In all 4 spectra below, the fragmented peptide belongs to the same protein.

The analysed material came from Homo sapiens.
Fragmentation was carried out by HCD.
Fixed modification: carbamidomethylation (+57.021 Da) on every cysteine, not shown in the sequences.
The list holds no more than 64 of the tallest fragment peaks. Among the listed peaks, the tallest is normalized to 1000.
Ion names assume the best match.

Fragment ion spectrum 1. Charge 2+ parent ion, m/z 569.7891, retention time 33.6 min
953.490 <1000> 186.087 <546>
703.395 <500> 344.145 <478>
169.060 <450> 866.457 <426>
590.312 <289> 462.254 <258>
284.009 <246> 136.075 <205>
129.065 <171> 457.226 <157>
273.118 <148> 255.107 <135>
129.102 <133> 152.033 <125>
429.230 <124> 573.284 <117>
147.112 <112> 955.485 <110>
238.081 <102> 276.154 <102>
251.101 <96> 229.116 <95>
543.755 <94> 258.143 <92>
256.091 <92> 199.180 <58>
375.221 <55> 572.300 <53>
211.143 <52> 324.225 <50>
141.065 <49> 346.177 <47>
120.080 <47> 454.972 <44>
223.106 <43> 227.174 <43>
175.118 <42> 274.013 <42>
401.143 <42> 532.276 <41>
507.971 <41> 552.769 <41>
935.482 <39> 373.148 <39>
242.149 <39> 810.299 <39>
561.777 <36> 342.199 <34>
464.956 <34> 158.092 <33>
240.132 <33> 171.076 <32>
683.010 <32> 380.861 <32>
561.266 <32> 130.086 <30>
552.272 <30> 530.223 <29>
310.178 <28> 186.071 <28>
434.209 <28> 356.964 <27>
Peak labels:
- 147.112: y1+
- 276.154: y2+
- 375.221: y3+
- 462.254: y4+
- 590.312: y5+
- 703.395: y6+
- 866.457: y7+
- 953.490: y8+
- 186.087: b2+
- 273.118: b3+
- 129.102: y1-H2O+
- 130.086: y1-NH3+
- 258.143: y2-H2O+
- 572.300: y5-H2O+
- 573.284: y5-NH3+
- 935.482: y8-H2O+
- 532.276: y9-H2O++
- 169.060: b2-NH3+
- 255.107: b3-H2O+
- 256.091: b3-NH3+
- 158.092: a2+
- 223.106: int(SY-CO)
- 229.116: int(VE)
- 242.149: int(LQ)
- 251.101: int(SY)
- 136.075: Imm-Y
Sequence: GQSYLQSVEK
Match confidence: very high

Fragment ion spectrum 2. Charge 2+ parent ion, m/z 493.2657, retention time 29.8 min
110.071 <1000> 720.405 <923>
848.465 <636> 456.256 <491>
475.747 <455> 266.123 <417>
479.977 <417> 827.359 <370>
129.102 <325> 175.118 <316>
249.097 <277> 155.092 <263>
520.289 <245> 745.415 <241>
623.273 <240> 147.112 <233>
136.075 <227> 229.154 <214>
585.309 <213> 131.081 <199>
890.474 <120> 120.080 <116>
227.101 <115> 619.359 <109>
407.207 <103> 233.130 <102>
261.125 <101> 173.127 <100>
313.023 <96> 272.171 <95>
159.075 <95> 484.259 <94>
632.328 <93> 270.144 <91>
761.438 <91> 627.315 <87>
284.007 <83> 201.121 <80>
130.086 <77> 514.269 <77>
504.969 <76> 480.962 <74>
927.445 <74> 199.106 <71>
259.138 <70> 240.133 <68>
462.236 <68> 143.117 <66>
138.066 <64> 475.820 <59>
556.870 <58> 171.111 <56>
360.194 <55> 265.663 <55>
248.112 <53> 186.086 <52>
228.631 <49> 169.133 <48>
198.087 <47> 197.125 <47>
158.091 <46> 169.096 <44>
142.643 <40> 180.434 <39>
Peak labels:
- 175.118: y1+
- 407.207: y3+
- 520.289: y4+
- 619.359: y5+
- 720.405: y6+
- 848.465: y7+
- 266.123: b2+
- 158.091: y1-NH3+
- 259.138: y2-NH3+
- 248.112: b2-H2O+
- 249.097: b2-NH3+
- 484.259: p-H2O++
- 110.071: Imm-H
Sequence: HQTVLMTR
Match confidence: very high

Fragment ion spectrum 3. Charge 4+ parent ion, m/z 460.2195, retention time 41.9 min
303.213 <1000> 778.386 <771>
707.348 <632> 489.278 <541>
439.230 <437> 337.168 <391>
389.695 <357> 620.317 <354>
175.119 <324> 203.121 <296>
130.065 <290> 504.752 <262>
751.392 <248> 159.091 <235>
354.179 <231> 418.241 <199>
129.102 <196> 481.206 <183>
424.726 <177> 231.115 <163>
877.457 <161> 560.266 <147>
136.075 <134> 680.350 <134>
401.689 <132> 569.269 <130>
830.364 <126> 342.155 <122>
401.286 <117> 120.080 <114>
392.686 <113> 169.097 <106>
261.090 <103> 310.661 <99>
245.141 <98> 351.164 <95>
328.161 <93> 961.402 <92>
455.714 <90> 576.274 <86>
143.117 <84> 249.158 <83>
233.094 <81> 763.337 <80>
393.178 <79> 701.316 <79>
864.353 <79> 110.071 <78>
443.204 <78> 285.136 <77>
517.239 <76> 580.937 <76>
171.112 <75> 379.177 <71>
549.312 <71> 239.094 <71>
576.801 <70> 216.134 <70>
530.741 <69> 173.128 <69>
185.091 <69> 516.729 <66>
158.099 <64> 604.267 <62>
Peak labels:
- 175.119: y1+
- 303.213: y2+
- 418.241: y3+
- 489.278: y4+
- 245.141: y4++
- 620.317: y5+
- 310.661: y5++
- 707.348: y6+
- 354.179: y6++
- 778.386: y7+
- 389.695: y7++
- 877.457: y8+
- 439.230: y8++
- 504.752: y9++
- 569.269: y10++
- 763.337: y13++
- 580.937: y15+++
- 185.091: b2+
- 701.316: b6+
- 351.164: b6++
- 830.364: b7+
- 961.402: b8+
- 481.206: b8++
- 530.741: b9++
- 560.266: y10-H2O++
- 342.155: b6-H2O++
- 455.714: p-H2O++++
- 143.117: int(VA-CO)
- 171.112: int(VA)
- 203.121: int(MV-CO)
- 216.134: int(SK)
- 231.115: int(MV)
- 233.094: int(EM-CO)
- 261.090: int(EM)
- 517.239: int(KDSW)
- 159.091: Imm-W
Sequence: PSKDSWEMVASMADKR
Match confidence: very high

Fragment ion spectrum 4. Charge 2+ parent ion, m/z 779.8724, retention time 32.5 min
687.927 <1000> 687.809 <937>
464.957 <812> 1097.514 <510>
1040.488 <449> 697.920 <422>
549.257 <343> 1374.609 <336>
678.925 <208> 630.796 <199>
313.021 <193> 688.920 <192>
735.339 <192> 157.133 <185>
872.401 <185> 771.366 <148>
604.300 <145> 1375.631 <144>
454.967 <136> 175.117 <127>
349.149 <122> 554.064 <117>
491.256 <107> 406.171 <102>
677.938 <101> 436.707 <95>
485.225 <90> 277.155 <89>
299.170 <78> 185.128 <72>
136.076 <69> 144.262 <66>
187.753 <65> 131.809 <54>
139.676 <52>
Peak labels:
- 175.117: y1+
- 604.300: y5+
- 735.339: y6+
- 872.401: y7+
- 436.707: y7++
- 1040.488: y9+
- 1097.514: y10+
- 549.257: y10++
- 630.796: y11++
- 1374.609: y13+
- 687.809: y13++
- 185.128: b2+
- 299.170: b4+
- 157.133: a2+
- 771.366: p-NH3++
- 136.076: Imm-Y
Sequence: AIGGYGPAHMNSVER
Match confidence: very high

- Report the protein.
  Kelch-like protein 28 (KLHL28, Q9NXS3).

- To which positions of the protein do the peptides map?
  HQTVLMTR (270-277), GQSYLQSVEK (396-405), AIGGYGPAHMNSVER (437-451), PSKDSWEMVASMADKR (454-469).

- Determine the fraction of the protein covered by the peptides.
  Residue count: 49 covered of 571 total (9%).